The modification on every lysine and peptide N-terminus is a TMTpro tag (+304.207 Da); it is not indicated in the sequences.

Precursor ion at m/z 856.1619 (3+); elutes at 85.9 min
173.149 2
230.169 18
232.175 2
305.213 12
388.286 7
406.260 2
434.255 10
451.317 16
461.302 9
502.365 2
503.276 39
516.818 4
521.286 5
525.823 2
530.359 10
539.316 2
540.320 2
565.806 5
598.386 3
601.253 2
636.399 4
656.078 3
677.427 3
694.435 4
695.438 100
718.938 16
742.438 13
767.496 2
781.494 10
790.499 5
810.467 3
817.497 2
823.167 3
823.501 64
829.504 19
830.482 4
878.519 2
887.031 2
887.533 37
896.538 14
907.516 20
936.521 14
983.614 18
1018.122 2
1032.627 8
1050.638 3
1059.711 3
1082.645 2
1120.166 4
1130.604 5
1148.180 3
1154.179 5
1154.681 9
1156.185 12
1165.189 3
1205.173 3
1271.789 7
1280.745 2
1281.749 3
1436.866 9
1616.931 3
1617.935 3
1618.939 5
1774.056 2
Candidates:
1. ES[Phospho]PKPKPDPFK | very high, 99%
Modified residues: phosphorylation on S2 | Chemical formula: C91[13C]28H193N18[15N]8O32P | Calculated mass: 2565.4714 Da | Precursor mass error: -2.9 ppm | Matched intensity: 73% | Cleavages seen: 8 of 10 | Precursor neutral mass: 2565.464 Da
Peak annotations: 451.317: y1; 598.386: y2; 695.438: y3; 810.467: y4; 907.516: y5; 1436.866: y7; 718.938: y7++; 983.614: y9++; 656.078: y9+++; 434.255: b1; 601.253: b2; 1130.604: b4; 565.806: b4++; 830.482: b6++; 936.521: b8++; 677.427: y3-H2O; 1018.122: y10-H3PO4++; 503.276: b2-H3PO4; 1032.627: b4-H3PO4; 516.818: b4-H3PO4++; 781.494: b6-H3PO4++; 1774.056: b8-H3PO4; 887.533: b8-H3PO4++; 406.260: a1; 823.501: parent-H3PO4+++; 502.365: int PK-CO; 530.359: int PK; 742.438: int PKPD; 1059.711: int PKPK; 1271.789: int PKPKPD; 305.213: intact tag

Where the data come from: Sample conditions: fraction: 7. Cleavage enzyme: trypsin. These are HCD spectra.